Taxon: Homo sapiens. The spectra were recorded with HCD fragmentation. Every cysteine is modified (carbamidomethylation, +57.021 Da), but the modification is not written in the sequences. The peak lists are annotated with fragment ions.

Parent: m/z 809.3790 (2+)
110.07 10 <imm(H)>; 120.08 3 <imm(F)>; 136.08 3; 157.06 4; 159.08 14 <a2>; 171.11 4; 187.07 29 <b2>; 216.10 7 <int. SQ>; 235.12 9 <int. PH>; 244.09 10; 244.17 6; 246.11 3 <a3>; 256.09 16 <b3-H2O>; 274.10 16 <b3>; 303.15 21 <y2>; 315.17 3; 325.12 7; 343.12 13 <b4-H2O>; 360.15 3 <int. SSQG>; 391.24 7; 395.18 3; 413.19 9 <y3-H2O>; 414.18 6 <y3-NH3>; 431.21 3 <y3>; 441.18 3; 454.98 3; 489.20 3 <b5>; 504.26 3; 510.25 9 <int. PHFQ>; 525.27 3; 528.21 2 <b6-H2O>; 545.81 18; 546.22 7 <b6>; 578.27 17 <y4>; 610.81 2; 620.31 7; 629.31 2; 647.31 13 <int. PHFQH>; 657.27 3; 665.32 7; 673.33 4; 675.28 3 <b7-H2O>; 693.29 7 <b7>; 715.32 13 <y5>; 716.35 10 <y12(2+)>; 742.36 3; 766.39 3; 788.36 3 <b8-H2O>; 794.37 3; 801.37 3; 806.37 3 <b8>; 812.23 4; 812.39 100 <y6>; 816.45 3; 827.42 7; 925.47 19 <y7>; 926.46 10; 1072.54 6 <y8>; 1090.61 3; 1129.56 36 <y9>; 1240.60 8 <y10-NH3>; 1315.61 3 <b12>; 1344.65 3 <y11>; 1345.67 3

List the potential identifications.
DASSQGFLPHFQHF (very strong)